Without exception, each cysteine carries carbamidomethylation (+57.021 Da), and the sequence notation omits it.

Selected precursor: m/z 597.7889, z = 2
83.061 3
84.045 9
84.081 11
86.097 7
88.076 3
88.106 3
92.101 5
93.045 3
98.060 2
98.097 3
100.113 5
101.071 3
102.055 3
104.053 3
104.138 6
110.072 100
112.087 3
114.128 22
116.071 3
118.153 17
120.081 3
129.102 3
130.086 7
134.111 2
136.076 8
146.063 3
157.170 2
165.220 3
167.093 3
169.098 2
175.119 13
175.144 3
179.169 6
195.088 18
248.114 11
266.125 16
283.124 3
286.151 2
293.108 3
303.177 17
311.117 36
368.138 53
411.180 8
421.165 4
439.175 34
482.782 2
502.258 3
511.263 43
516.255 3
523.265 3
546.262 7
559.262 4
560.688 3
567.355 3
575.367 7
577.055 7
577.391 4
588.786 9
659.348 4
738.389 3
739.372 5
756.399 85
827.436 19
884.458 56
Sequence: [+42.0106]-MHGAPLGGEQR, 99%
Mods: acetylation on the N-terminus; Monoisotopic mass: 1193.5611 Da; Precursor error: +1.8 ppm; Matched intensity: 77%; Protein match: Zinc finger protein ZIC 5 (ZIC5, Q96T25); Residues: 188-198; Species: Homo sapiens; Observed mass: 1193.563 Da
Assigned peaks: 110.072 (H immonium), 756.399 (y7), 884.458 (y9), 368.138 (b3), 511.263 (y10++), 311.117 (b2), 439.175 (b4), 827.436 (y8), 195.088 (internal HG), 303.177 (y2), 266.125 (internal HGA), 175.119 (y1), 588.786 (p-H2O++), 84.045 (E-H2O immonium), 411.180 (a4), 546.262 (y5), 86.097 (L/I immonium), 739.372 (y7-NH3), 659.348 (y6), 421.165 (b4-H2O), 101.071 (Q immonium), 102.055 (E immonium), 293.108 (b2-H2O), 104.053 (M immonium), 146.063 (a1), 112.087 (R-NH3 immonium), 502.258 (y10-H2O++), 283.124 (a2), 738.389 (y7-H2O), 167.093 (internal HG-CO), 286.151 (y2-NH3), 169.098 (internal AP)

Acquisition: Origin (species): Homo sapiens. MS2 fragmentation method: HCD.